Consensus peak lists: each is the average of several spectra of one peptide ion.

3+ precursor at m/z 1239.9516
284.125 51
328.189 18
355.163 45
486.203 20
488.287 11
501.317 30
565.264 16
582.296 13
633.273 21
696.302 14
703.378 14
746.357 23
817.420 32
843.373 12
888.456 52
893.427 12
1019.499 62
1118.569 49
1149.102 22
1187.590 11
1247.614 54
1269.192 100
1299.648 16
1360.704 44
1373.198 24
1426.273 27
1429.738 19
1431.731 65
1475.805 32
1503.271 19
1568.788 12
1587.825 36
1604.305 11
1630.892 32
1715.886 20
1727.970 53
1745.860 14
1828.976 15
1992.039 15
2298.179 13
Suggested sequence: LNPGEAMFLFAETPHAYLQGVALEVMANSDNVLR
Match confidence: confident
PTMs: none | Elemental formula: C166H257N43O50S2 | Monoisotopic mass: 3716.8331 Da | Share of listed intensity explained: 71% | Backbone bonds with an ion: 21 of 33 | Source protein: Mannose-6-phosphate isomerase (manA, P00946) | Residues: 241-274 | Residues whose order the peaks leave open: L1-N2, P3-E5, A11-T13, P14-A16, G20-V21, S29-D30, N31-R34
Interpreted peaks: 284.125 [int. PGE]; 355.163 [int. PGEA]; 486.203 [int. PGEAM]; 501.317 [y4+]; 565.264 [b6-NH3+]; 582.296 [b6+]; 633.273 [int. PGEAMF]; 696.302 [b7-NH3+]; 703.378 [y6+]; 817.420 [y7+]; 843.373 [b8-NH3+]; 888.456 [y8+]; 1019.499 [y9+]; 1118.569 [y10+]; 1149.102 [y21++]; 1247.614 [y11+]; 1299.648 [y24++]; 1360.704 [y12+]; 1373.198 [y25++]; 1429.738 [y26++]; 1431.731 [y13+]; 1503.271 [y27++]; 1568.788 [y28++]; 1587.825 [y15+]; 1604.305 [y29++]; 1715.886 [y16+]; 1745.860 [y32++]; 1828.976 [y17+]; 1992.039 [y18+]

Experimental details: Sample origin: Escherichia coli. The technique used to fragment the peptides was HCD.